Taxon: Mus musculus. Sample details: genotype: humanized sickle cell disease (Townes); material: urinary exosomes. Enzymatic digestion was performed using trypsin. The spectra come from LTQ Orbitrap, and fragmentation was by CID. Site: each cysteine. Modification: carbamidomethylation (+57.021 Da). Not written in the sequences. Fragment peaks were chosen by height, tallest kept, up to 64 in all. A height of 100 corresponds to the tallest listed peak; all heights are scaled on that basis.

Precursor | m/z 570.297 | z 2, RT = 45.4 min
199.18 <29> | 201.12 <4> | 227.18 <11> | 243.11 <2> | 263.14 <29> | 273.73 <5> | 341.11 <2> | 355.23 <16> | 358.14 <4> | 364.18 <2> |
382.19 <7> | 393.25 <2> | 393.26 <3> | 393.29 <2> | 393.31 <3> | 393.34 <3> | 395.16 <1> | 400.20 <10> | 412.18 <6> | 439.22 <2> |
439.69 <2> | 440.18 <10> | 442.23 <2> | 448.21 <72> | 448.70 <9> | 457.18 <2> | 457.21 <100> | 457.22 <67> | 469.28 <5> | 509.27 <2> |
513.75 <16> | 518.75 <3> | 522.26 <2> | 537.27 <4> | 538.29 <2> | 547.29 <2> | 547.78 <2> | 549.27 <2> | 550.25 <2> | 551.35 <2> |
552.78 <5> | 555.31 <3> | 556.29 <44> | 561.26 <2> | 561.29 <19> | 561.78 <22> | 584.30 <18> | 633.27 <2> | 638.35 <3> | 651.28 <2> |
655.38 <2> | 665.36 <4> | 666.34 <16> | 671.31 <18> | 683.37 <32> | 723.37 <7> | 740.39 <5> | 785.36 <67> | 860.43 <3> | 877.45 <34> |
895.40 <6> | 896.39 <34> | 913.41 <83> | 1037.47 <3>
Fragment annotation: y2 +PF 263.14; y3 +H 400.20; y4 +G 457.22; y5 +V 556.29; y6 +D 671.31; y7 +N 785.36; y8 +Q 913.41; y8++ 457.21; y9++ +I 513.75; b2 +LI 227.18; b3 +Q 355.23; b4 +N 469.28; b5 +D 584.30; b6 +V 683.37; b7 +G 740.39; b8 +H 877.45; y3-H2O 382.19; y8-H2O 895.40; y8-NH3 896.39; y8-H2O++ 448.21; y8-NH3++ 448.70; b6-H2O 665.36; b6-NH3 666.34; b7-NH3 723.37; b8-NH3 860.43; a2 199.18; a6 655.38; prec-H2O++ 561.29; prec-NH3++ 561.78; internal QN 243.11; internal QND 358.14
Peptide call: LIQNDVGHPF (almost certain, 99%)
Modifications: none
Elemental formula: C52H78N14O15
Cleavages seen: 8 of 9
Protein: Pro-epidermal growth factor (Egf, P01132)
Termini: one end was not made by the enzyme
Order not fixed by the main ion series: P9-F10